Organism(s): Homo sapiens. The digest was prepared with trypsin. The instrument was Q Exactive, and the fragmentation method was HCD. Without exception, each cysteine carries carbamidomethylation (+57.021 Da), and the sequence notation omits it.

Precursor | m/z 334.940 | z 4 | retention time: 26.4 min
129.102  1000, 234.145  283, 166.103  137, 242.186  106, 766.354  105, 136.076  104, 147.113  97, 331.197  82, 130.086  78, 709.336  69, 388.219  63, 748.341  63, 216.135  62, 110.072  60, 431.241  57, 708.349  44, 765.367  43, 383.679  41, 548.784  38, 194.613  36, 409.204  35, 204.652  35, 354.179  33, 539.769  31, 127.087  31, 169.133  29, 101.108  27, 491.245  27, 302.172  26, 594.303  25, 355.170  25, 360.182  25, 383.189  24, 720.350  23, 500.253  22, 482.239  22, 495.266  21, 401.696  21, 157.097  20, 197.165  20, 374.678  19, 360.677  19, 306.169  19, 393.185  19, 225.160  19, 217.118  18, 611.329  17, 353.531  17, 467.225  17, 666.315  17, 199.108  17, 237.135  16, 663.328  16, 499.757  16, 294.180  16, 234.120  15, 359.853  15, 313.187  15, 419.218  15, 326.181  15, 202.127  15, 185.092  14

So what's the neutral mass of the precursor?
Multiplying (m/z − 1.00728) by 4 gives a neutral mass of 1335.731 Da.

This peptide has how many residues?
12 residues.

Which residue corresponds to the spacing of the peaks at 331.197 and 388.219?
The peaks are 57.022 apart, matching glycine (G) with residue mass 57.021.

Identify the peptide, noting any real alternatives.
LKPPVHYNGPSK
Posterior probability: 99%

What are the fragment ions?
101.11 [immonium K]; 110.07 [immonium H]; 129.10 [y1-H2O]; 130.09 [y1-NH3]; 136.08 [immonium Y]; 147.11 [y1]; 157.10 [y3-H2O++]; 166.10 [y3++]; 194.61 [y4++]; 216.14 [y2-H2O]; 217.12 [y2-NH3]; 225.16 [b2-NH3]; 234.15 [y2]; 242.19 [b2]; 294.18 [internal PPV]; 313.19 [y3-H2O]; 331.20 [y3]; 388.22 [y4]; 393.19 [y7-NH3++]; 401.70 [y7++]; 431.24 [internal PPVH]; 491.25 [y9-NH3++]; 495.27 [b9-NH3++]; 499.76 [y9++]; 539.77 [y10-NH3++]; 594.30 [internal PPVHY]; 708.35 [internal PPVHYN]

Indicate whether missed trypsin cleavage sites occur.
No.

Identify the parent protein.
Double-stranded RNA-specific adenosine deaminase (ADAR, P55265), residues 432 to 443.

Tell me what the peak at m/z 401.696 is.
The signal at m/z 401.696 is annotated y7++: the last 7 residues (HYNGPSK), charge 2+.

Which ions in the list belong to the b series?
b2.